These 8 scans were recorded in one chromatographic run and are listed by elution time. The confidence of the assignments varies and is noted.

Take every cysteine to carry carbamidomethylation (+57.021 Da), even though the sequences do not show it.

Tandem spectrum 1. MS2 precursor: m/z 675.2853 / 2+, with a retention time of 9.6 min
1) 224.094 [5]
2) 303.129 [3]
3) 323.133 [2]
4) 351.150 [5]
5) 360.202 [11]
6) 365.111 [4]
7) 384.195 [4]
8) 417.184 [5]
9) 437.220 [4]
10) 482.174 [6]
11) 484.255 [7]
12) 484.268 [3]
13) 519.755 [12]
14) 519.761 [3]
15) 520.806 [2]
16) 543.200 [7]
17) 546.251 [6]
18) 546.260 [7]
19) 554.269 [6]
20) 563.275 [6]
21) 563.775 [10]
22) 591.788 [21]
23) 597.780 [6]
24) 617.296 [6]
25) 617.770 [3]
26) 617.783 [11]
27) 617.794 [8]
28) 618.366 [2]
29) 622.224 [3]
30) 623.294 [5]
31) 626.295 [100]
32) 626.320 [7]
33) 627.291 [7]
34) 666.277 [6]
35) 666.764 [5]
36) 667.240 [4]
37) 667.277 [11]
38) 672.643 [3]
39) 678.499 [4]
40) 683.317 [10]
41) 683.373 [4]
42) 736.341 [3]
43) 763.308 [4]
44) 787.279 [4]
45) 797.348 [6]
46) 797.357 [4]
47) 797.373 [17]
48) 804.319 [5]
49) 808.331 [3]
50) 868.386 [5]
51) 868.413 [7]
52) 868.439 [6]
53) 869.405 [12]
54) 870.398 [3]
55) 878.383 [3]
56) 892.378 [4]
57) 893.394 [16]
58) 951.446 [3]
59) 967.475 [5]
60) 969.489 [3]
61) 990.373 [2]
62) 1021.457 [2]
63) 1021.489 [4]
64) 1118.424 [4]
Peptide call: S[Phospho]GSAVANHADQGR
Confidence: probable
Next best: none
Cleavages seen: 10 of 12
Taxon: Homo sapiens
Observed mass: 1348.556 Da
Stretches of unproven order: A9-D10, G12-R13
Ion assignments:
| m/z | ion |
|---|---|
| 360.202 | y3 |
| 384.195 | b5-H3PO4 |
| 482.174 | b5 |
| 519.755 | y10 2+ |
| 546.260 | y5 |
| 554.269 | y11-H2O 2+ |
| 563.275 | y11 2+ |
| 591.788 | y12 2+ |
| 626.295 | precursor-H3PO4 2+ |
| 666.277 | precursor-H2O 2+ |
| 666.764 | precursor-NH3 2+ |
| 667.240 | b7 |
| 683.317 | y6 |
| 787.279 | b8-NH3 |
| 797.373 | y7 |
| 804.319 | b8 |
| 868.413 | y8 |
| 892.378 | b10-H3PO4 |
| 967.475 | y9 |
| 990.373 | b10 |
| 1021.489 | y10-NH3 |
| 1118.424 | b11 |

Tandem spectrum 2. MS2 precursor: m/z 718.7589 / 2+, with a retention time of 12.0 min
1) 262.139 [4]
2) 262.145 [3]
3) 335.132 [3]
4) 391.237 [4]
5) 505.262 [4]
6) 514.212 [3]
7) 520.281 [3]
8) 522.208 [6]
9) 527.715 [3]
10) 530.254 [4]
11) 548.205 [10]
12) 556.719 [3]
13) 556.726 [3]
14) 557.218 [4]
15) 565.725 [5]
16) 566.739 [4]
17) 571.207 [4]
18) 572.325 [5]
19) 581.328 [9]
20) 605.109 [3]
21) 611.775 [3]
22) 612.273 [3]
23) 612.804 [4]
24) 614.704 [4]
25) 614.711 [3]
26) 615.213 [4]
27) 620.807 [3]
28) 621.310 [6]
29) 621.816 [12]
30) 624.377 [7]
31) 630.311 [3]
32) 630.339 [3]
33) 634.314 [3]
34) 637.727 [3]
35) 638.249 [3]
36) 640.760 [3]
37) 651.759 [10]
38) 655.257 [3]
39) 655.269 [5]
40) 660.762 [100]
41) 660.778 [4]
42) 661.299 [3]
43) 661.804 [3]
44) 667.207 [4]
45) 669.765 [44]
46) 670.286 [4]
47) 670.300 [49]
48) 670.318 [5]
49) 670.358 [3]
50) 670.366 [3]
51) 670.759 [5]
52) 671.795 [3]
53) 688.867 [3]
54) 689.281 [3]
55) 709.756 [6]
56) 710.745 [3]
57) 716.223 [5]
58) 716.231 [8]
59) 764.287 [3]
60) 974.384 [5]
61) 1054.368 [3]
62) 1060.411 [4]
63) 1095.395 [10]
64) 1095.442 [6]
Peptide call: [Gln->pyro-Glu]-QPSS[Phospho]PY[Phospho]EDKDK
Confidence: probable
Next best: [Gln->pyro-Glu]-QPS[Phospho]SPY[Phospho]EDKDK (unlikely)
Too few site-determining ions to place the modification firmly.
Cleavages seen: 6 of 10
Taxon: Homo sapiens
Observed mass: 1435.503 Da
Stretches of unproven order: Q1-P2, P5-Y6, D8-K9, D10-K11
Ion assignments, taking the likeliest candidate:
| m/z | ion |
|---|---|
| 262.139 | y2 |
| 505.262 | y4 |
| 522.208 | y8-H3PO4 2+ |
| 565.725 | y9-H3PO4 2+ |
| 571.207 | y8 2+ |
| 614.711 | y9 2+ |
| 615.213 | y9 2+ isotope |
| 634.314 | y5 |
| 669.765 | precursor-H3PO4 2+ |
| 709.756 | precursor-H2O 2+ |
| 974.384 | y7 |

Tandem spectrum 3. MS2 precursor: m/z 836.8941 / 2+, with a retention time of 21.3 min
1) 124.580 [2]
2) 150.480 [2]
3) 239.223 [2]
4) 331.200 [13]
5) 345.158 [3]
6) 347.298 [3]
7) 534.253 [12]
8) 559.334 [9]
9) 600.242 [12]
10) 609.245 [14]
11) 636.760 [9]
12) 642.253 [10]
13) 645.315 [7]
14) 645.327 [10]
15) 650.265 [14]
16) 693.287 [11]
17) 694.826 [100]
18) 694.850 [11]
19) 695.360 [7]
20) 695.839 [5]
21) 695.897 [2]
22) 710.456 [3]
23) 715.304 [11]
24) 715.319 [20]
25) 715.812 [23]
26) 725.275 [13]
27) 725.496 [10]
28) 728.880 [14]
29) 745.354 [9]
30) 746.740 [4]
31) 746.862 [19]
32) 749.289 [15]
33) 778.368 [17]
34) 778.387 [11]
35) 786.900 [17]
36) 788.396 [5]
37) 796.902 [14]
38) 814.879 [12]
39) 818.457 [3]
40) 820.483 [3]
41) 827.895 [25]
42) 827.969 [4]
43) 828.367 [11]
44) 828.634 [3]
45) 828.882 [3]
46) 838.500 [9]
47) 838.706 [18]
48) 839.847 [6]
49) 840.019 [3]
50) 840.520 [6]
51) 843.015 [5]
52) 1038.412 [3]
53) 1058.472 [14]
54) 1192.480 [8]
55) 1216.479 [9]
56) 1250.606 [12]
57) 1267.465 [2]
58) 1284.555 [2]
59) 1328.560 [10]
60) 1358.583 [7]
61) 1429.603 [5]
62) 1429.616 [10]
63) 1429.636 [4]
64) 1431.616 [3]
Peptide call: LCQSRPY[Phospho]ETITPK
Confidence: probable
Next best: none
Cleavages seen: 4 of 12
Taxon: Homo sapiens
Observed mass: 1671.774 Da
Stretches of unproven order: L1-R5, P6-E8, T9-I10, P12-K13
Ion assignments:
| m/z | ion |
|---|---|
| 559.334 | y5 |
| 645.315 | b5 |
| 715.319 | b11 2+ |
| 827.895 | precursor-H2O 2+ |
| 828.367 | precursor-NH3 2+ |
| 1328.560 | b10 |
| 1429.616 | b11 |

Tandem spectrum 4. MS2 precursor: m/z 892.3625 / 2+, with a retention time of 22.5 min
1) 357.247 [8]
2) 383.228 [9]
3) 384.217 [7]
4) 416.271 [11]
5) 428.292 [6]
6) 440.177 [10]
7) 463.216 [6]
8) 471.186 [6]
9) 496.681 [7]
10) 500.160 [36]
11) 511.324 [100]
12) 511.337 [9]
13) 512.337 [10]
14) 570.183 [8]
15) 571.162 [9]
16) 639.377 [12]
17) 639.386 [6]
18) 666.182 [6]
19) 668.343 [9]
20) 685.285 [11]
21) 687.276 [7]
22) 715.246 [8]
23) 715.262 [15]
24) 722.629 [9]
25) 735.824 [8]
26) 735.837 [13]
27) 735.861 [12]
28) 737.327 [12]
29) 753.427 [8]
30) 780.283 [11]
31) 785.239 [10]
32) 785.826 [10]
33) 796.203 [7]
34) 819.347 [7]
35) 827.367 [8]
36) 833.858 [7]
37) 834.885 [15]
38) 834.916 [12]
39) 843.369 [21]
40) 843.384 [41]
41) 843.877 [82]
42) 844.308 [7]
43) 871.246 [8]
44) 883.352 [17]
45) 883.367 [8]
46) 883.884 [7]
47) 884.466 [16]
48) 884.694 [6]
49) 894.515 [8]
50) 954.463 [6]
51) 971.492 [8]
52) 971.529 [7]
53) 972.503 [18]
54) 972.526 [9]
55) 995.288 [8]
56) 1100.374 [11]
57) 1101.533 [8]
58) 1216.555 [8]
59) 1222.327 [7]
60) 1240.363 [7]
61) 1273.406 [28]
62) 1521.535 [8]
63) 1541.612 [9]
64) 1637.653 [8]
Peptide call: SQS[Phospho]GEDESMNQPGPIK
Confidence: likely
Next best: S[Phospho]QSGEDESMNQPGPIK (unlikely)
Too few site-determining ions to place the modification firmly.
Taxon: Homo sapiens
Observed mass: 1782.710 Da
Ion assignments, taking the likeliest candidate:
| m/z | ion |
|---|---|
| 357.247 | y3 |
| 471.186 | b5-H3PO4 |
| 511.324 | y5 |
| 639.386 | y6 |
| 666.182 | b6-H2O |
| 715.246 | b7-H3PO4 |
| 735.824 | y14-H3PO4 2+ |
| 753.427 | y7 |
| 796.203 | b7-NH3 |
| 843.369 | precursor-H3PO4 2+ |
| 883.352 | precursor-H2O 2+ |
| 884.466 | y8 |
| 954.463 | y9-NH3 |
| 971.492 | y9 |
| 1273.406 | b11 |

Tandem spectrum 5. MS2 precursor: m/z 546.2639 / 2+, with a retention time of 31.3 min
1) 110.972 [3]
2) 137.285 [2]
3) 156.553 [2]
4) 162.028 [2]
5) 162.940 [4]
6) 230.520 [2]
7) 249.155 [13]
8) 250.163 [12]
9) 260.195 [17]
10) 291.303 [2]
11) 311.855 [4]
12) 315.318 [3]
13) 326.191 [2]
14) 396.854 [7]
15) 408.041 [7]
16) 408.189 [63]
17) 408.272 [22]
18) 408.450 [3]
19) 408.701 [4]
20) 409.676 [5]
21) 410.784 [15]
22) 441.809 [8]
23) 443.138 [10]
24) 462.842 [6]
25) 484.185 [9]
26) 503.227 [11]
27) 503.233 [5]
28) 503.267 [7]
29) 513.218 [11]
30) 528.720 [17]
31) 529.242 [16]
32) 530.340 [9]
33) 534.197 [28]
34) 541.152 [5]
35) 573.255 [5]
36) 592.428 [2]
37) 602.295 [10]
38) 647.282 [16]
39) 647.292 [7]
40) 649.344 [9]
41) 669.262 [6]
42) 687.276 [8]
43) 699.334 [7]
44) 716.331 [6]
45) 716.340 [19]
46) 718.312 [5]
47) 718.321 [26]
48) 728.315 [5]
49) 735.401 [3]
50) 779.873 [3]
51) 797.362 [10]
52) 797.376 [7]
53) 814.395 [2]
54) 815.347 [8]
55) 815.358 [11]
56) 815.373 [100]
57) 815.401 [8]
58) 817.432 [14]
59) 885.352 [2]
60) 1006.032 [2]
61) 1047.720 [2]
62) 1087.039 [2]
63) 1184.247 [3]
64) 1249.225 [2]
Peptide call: YLPALGY[Phospho]SK
Confidence: confident
Next best: none
Cleavages seen: 4 of 8
Taxon: Homo sapiens
Observed mass: 1090.513 Da
Stretches of unproven order: Y1-L2, G6-K9
Ion assignments:
| m/z | ion |
|---|---|
| 408.189 | y7 2+ |
| 534.197 | y4 |
| 647.282 | y5 |
| 669.262 | internal-PALGY[Phospho]S |
| 718.321 | y6 |
| 797.362 | y7-H2O |
| 815.373 | y7 |

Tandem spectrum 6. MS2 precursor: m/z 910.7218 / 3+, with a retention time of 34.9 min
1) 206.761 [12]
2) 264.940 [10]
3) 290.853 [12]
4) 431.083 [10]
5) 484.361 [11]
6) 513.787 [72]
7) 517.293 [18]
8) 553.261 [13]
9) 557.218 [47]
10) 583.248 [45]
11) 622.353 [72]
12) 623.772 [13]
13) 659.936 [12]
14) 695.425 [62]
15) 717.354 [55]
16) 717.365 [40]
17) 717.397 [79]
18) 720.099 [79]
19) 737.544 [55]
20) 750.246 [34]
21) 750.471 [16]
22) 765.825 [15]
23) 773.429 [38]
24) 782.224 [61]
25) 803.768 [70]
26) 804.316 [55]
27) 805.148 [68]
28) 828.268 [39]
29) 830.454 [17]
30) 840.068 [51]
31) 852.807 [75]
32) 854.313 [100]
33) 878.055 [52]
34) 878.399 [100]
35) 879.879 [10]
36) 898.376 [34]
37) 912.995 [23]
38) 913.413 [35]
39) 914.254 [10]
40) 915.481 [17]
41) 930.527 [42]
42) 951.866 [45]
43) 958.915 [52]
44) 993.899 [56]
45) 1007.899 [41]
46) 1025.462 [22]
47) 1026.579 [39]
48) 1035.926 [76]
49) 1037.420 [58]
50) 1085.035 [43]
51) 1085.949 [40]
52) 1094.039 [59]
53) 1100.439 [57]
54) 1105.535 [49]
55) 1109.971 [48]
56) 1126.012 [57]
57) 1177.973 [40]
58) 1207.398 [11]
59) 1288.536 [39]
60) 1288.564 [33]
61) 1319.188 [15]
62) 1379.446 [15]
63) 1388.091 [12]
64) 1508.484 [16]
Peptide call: GPPDFS[Phospho]SDEEREPT[Phospho]PVLGSGAAAAGR
Confidence: possible
Next best: GPPDFS[Phospho]S[Phospho]DEEREPTPVLGSGAAAAGR (possible); GPPDFSS[Phospho]DEEREPT[Phospho]PVLGSGAAAAGR (unlikely)
Too few site-determining ions to place the modification firmly.
Taxon: Homo sapiens
Observed mass: 2729.144 Da
Ion assignments, taking the likeliest candidate:
| m/z | ion |
|---|---|
| 513.787 | y12 2+ |
| 583.248 | b6-H3PO4 |
| 717.354 | y15 2+ |
| 717.365 | y9 |
| 750.246 | b7-H2O |
| 830.454 | y10 |
| 852.807 | b14 2+ |
| 878.055 | precursor-H3PO4 3+ |
| 1025.462 | y20 2+ |
| 1026.579 | y12 |
| 1035.926 | b18 2+ |
| 1100.439 | y21-NH3 2+ |
| 1288.536 | y24 2+ |

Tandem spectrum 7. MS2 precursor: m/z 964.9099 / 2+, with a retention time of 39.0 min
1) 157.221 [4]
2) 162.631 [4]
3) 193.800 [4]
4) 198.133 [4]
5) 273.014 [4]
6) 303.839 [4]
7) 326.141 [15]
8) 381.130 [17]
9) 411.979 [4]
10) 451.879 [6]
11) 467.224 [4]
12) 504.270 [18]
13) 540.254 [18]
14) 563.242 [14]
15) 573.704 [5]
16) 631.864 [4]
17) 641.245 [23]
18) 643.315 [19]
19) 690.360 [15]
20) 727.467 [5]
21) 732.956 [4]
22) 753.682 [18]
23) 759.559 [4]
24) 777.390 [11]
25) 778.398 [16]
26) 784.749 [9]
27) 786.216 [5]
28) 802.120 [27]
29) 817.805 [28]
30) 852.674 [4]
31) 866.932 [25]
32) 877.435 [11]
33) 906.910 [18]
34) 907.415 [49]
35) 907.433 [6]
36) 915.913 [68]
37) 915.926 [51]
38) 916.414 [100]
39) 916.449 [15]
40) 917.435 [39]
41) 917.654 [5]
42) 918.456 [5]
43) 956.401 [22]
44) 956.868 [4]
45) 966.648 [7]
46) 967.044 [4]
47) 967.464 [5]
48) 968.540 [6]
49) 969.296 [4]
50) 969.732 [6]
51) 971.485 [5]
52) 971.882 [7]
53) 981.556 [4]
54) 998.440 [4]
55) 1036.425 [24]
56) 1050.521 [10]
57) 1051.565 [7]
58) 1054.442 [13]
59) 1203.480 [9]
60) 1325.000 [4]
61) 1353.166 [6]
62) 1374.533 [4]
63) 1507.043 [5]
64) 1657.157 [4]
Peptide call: RGSIS[Phospho]S[Phospho]MSSVSSVLDEK
Confidence: unlikely
Next best: RGS[Phospho]ISS[Phospho]MSSVSSVLDEK (unlikely); RGS[Phospho]IS[Phospho]SMSSVSSVLDEK (unlikely)
Too few site-determining ions to place the modification firmly.
Observed mass: 1927.805 Da
Ion assignments, taking the likeliest candidate:
| m/z | ion |
|---|---|
| 504.270 | y4 |
| 563.242 | b5-H2O |
| 690.360 | y6 |
| 777.390 | y7 |
| 915.913 | precursor-H3PO4 2+ |
| 916.414 | precursor-H3PO4 2+ isotope |
| 956.401 | precursor-NH3 2+ |
| 1050.521 | y10 |
| 1054.442 | b10-H3PO4 |

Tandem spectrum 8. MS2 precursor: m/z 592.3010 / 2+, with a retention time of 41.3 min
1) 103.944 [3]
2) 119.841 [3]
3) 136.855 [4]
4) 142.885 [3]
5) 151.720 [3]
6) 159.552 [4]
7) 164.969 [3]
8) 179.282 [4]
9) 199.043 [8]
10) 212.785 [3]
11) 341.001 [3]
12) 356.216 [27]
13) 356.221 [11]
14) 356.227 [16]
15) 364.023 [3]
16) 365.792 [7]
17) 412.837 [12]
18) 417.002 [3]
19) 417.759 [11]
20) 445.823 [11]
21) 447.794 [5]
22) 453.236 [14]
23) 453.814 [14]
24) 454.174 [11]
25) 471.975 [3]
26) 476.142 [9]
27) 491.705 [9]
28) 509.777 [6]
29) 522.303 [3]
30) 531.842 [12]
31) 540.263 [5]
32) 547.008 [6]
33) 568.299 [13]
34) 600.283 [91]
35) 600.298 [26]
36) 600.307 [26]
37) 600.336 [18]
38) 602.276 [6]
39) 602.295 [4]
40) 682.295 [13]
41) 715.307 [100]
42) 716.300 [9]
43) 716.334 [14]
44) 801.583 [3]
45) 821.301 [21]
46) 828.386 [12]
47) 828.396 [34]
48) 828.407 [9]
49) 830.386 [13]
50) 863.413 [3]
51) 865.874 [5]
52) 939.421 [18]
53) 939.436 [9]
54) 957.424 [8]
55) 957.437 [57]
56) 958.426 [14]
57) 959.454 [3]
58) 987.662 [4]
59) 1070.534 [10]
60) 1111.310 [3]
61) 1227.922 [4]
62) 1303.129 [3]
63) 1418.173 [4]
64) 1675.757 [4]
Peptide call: LLEIDPY[Phospho]LK
Confidence: likely
Next best: none
Observed mass: 1182.587 Da
Ion assignments:
| m/z | ion |
|---|---|
| 356.216 | b3 |
| 356.221 | internal-LEI |
| 454.174 | internal-PY[Phospho]L |
| 600.283 | y4 |
| 715.307 | y5 |
| 828.386 | y6 |
| 939.421 | y7-H2O |
| 957.437 | y7 |
| 1070.534 | y8 |

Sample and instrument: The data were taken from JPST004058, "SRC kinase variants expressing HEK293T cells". The sample derives from Homo sapiens. Recorded for this sample: strain: HEK293T; material: cell lysate; extract: TiO2 phosphopeptide enrichment. Enzyme used for proteolysis: trypsin.